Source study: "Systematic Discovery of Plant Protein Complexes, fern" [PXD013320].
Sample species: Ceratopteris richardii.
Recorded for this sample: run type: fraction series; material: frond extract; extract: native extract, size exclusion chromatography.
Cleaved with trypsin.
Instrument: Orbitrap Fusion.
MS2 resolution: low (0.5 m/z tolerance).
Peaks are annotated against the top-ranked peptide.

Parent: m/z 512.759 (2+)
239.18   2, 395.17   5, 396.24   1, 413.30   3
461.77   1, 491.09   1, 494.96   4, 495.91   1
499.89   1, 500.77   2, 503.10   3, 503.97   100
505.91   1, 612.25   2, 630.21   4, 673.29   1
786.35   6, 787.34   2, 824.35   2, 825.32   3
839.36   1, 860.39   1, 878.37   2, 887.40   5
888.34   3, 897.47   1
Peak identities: y3 (395.17); y3 13C (396.24); precursor-H2O²⁺ (503.97); b5-H2O (612.25); b5 (630.21); y6 (786.35); y6 13C (787.34); b7-H2O (860.39); b7 (878.37); y7 (887.40); y7 13C (888.34)
Assignment: HTLYDTFK
Reliability: firm
PTMs: none; Elemental formula: C48H69N11O14; Share of listed intensity explained: 83%; Backbone bonds with an ion: 4 of 7; Residues the ladder does not order: L3-D5, T6-F7